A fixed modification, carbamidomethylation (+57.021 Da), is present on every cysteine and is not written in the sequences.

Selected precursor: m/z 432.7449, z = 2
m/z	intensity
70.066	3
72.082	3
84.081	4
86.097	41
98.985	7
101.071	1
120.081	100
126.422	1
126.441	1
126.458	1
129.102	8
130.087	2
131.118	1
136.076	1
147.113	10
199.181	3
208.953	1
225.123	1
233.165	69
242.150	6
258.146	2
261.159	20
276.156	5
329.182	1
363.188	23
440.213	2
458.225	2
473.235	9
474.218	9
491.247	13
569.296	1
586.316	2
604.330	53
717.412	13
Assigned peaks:
147.113: y1+ +K
276.156: y2+ +E
363.188: y3+ +S
491.247: y4+ +Q
604.330: y5+ +I
717.412: y6+ +L
261.159: b2+ +FL
129.102: y1-H2O+
130.087: y1-NH3+
258.146: y2-H2O+
473.235: y4-H2O+
474.218: y4-NH3+
586.316: y5-H2O+
233.165: a2+
242.150: int. IQ
329.182: int. IQS
458.225: int. IQSE
84.081: imm(K-NH3)
86.097: imm(L/I)
101.071: imm(Q)
120.081: imm(F)
Suggested sequence: FLIQSEK 99%
Chemical formula: C40H65N9O12 | Calculated monoisotopic mass: 863.4753 Da | Error: -0.0 ppm | Explained intensity: 93% | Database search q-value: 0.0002 | Order taken from the database: none

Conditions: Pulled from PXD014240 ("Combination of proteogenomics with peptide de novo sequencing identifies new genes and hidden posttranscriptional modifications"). Derived from Sordaria macrospora. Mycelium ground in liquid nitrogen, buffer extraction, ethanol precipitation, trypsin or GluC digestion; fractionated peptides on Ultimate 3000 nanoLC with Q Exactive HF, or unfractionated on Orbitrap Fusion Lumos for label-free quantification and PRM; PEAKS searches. Proteins were cut into peptides with trypsin.